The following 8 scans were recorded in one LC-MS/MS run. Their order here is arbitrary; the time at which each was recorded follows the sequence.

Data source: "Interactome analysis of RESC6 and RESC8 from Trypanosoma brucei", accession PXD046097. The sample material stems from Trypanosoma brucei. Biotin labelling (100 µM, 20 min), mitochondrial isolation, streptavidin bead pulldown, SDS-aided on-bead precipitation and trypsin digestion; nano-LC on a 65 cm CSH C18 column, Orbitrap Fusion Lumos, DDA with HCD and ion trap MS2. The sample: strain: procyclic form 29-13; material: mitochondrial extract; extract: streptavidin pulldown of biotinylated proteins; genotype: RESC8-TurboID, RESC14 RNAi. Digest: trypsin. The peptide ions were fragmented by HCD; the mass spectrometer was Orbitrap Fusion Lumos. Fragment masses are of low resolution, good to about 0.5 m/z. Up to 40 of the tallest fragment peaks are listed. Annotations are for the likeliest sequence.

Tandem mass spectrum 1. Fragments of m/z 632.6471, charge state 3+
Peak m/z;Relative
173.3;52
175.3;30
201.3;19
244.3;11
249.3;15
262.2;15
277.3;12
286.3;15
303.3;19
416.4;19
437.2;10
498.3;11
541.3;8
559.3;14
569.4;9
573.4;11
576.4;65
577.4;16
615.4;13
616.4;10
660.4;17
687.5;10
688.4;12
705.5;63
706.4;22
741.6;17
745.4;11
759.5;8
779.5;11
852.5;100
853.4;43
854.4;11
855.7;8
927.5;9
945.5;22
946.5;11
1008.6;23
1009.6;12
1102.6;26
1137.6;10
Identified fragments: 175.3 is y1 +R, 303.3 is y2 +Q, 416.4 is y3 +I, 576.4 is y4 +C(+57.02), 705.5 is y5 +E, 852.5 is y6 +F, 1008.6 is y8 +GV, 1137.6 is y9 +E, 569.4 is y9++, 201.3 is b2 +TV, 573.4 is b5 +DKE, 660.4 is b6 +S, 759.5 is b7 +V, 945.5 is b9 +EG, 286.3 is y2-NH3, 687.5 is y5-H2O, 688.4 is y5-NH3, 173.3 is a2, 577.4 is y4 iso1, 706.4 is y5 iso1, 853.4 is y6 iso1, 946.5 is b9 iso1, 1009.6 is y8 iso1
Top candidate: TVDKESVEGVFEC(+57.02)IQR [0.99]
Eluted at 49.7 min

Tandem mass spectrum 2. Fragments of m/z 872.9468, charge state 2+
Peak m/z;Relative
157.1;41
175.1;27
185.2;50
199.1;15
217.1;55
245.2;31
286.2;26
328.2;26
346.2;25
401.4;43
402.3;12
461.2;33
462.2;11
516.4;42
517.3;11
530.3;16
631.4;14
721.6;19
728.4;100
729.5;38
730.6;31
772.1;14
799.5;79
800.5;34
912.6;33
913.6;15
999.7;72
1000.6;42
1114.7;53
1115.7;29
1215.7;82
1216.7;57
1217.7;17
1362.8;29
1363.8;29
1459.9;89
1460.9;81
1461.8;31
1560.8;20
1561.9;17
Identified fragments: 175.1 is y1 +R, 401.4 is y3 +LL, 516.4 is y4 +D, 728.4 is y6 +PD, 799.5 is y7 +A, 912.6 is y8 +L, 999.7 is y9 +S, 1114.7 is y10 +D, 1215.7 is y11 +T, 1362.8 is y12 +F, 1459.9 is y13 +P, 1560.8 is y14 +T, 185.2 is b2 +SP, 286.2 is b3 +T, 530.3 is b5 +PF, 721.6 is y13-H2O++, 772.1 is y14-H2O++, 157.1 is a2 or y1-H2O, 631.4 is b6 or y5, 402.3 is y3 iso1, 517.3 is y4 iso1, 729.5 is y6 iso1, 800.5 is y7 iso1, 913.6 is y8 iso1, 1000.6 is y9 iso1, 1115.7 is y10 iso1, 1216.7 is y11 iso1, 1363.8 is y12 iso1, 1460.9 is y13 iso1, 1561.9 is y14 iso1
Top candidate: SPTPFTDSLAPDDLLR [0.99]
Eluted at 63.0 min

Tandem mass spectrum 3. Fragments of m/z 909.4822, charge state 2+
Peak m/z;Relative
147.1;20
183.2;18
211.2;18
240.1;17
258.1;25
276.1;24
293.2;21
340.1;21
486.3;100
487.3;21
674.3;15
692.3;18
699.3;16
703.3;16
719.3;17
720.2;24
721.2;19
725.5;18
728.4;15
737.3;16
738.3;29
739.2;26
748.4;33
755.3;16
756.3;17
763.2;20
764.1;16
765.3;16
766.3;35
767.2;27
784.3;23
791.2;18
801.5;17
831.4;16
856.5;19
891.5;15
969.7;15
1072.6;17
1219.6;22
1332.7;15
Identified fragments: 147.1 is y1 +K, 276.1 is y2 +E, 486.3 is y4 +PL, 728.4 is y6 +EI, 856.5 is y7 +Q, 969.7 is y8 +L, 293.2 is b2 +YE, 1219.6 is b10, 1332.7 is b11 +I, 258.1 is y2-H2O, 719.3 is b6-NH3, 831.4 is b7-H2O, 1072.6 is b9-H2O, 487.3 is y4 iso1
Top candidate: YEEGEKLLQEIPLEK [0.99]
Eluted at 52.6 min

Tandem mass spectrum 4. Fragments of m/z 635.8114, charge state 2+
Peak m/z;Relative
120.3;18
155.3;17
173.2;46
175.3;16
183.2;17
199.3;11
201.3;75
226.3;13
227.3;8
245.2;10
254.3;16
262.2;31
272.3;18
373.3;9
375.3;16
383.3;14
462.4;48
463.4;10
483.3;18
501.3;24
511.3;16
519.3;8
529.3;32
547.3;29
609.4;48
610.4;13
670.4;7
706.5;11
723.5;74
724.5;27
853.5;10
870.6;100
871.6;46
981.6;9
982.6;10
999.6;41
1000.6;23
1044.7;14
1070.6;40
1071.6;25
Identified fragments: 175.3 is y1 +R, 262.2 is y2 +S, 375.3 is y3 +L, 462.4 is y4 +S, 609.4 is y5 +F, 723.5 is y6 +N, 870.6 is y7 +F, 999.6 is y8 +E, 1070.6 is y9 +A, 201.3 is b2 +EA, 272.3 is b3 +A, 245.2 is y2-NH3, 706.5 is y6-NH3, 853.5 is y7-NH3, 982.6 is y8-NH3, 183.2 is b2-H2O, 254.3 is b3-H2O, 383.3 is b4-H2O, 173.2 is a2, 373.3 is a4, 981.6 is y8-H2O or a9, 120.3 is imm F, 463.4 is y4 iso1, 610.4 is y5 iso1, 724.5 is y6 iso1, 871.6 is y7 iso1, 1000.6 is y8 iso1, 1071.6 is y9 iso1
Top candidate: EAAEFNFSLSR [0.99]
Eluted at 51.2 min

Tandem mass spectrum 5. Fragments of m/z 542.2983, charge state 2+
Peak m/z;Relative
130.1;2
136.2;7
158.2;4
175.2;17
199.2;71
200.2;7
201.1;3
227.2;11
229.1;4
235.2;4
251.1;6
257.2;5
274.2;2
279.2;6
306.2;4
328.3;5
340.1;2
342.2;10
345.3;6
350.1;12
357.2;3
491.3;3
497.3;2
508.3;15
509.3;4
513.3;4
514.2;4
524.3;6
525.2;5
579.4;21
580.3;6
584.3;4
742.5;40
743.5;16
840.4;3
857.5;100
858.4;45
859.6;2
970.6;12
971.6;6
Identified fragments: 175.2 is y1 +R, 274.2 is y2 +V, 345.3 is y3 +A, 508.3 is y4 +Y, 579.4 is y5 +A, 742.5 is y6 +Y, 857.5 is y7 +D, 970.6 is y8 +I, 227.2 is b2 +LI, 342.2 is b3 +D, 158.2 is y1-NH3, 257.2 is y2-NH3, 328.3 is y3-NH3, 491.3 is y4-NH3, 840.4 is y7-NH3, 199.2 is a2, 136.2 is imm Y, 509.3 is y4 iso1, 580.3 is y5 iso1, 743.5 is y6 iso1, 858.4 is y7 iso1, 971.6 is y8 iso1
Top candidate: LIDYAYAVR [0.99]
Eluted at 44.7 min

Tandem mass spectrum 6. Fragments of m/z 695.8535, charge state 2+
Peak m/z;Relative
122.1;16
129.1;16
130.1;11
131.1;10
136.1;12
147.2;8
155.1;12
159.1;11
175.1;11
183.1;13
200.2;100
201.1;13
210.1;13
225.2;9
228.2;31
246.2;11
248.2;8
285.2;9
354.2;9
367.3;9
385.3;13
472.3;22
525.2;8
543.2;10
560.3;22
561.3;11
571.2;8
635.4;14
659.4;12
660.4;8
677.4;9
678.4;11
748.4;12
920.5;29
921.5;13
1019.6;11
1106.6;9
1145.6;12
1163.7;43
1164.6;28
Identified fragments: 147.2 is y1 +K, 248.2 is y2 +T, 385.3 is y3 +H, 472.3 is y4 +S, 635.4 is y5 +Y, 748.4 is y6 +L, 920.5 is y8 +GD, 1019.6 is y9 +V, 1106.6 is y10 +S, 1163.7 is y11 +G, 228.2 is b2 +NI, 285.2 is b3 +G, 129.1 is y1-H2O, 367.3 is y3-H2O, 1145.6 is y11-H2O, 210.1 is b2-H2O, 354.2 is b4-H2O, 200.2 is a2, 136.1 is imm Y, 921.5 is y8 iso1, 1164.6 is y11 iso1
Top candidate: NIGSVGDLYSHTK [0.99]
Eluted at 36.9 min

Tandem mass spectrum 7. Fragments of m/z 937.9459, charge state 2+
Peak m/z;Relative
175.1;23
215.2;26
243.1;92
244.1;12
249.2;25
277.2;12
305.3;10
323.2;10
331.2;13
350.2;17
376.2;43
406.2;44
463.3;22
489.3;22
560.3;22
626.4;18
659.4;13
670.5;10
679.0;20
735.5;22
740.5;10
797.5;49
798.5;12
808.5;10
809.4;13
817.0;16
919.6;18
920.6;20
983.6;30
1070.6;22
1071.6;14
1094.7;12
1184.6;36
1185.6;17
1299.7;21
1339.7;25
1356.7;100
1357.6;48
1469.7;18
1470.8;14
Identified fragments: 175.1 is y1 +R, 376.2 is y3 +SN, 489.3 is y4 +L, 626.4 is y5 +H, 740.5 is y6 +N, 797.5 is y7 +G, 983.6 is y8 +W, 1070.6 is y9 +S, 1184.6 is y10 +N, 1299.7 is y11 +D, 1356.7 is y12 +G, 679.0 is y12++, 1469.7 is y13 +I, 735.5 is y13++, 817.0 is y14++ +Y, 243.1 is b2 +LE, 406.2 is b3 +Y, 1339.7 is y12-NH3, 215.2 is a2, 798.5 is y7 iso1, 1071.6 is y9 iso1, 1185.6 is y10 iso1, 1357.6 is y12 iso1, 1470.8 is y13 iso1
Top candidate: LEYIGDNSWGNHLSNR [0.99]
Eluted at 44.9 min

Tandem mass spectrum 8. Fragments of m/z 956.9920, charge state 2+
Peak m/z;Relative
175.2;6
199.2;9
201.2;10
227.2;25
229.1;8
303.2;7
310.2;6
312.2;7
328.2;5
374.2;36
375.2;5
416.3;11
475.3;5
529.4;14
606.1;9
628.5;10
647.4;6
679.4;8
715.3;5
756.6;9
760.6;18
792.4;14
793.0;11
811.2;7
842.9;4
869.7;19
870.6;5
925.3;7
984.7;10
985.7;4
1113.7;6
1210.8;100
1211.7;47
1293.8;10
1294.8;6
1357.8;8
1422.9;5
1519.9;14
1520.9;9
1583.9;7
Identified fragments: 175.2 is y1 +R, 303.2 is y2 +Q, 416.3 is y3 +L, 529.4 is y4 +L, 628.5 is y5 +V, 756.6 is y6 +Q, 869.7 is y7 +L, 984.7 is y8 +D, 1113.7 is y9 +E, 1210.8 is y10 +P, 606.1 is y10++, 1357.8 is y11 +M(+15.99), 679.4 is y11++, 1583.9 is y13 +PE, 792.4 is y13++, 842.9 is y14++ +T, 229.1 is b2 +EV, 312.2 is b3-H2O, 201.2 is a2, 870.6 is y7 iso1, 985.7 is y8 iso1, 1211.7 is y10 iso1
Top candidate: EVTPEM(+15.99)PEDLQVLLQR [0.99]
Eluted at 57.6 min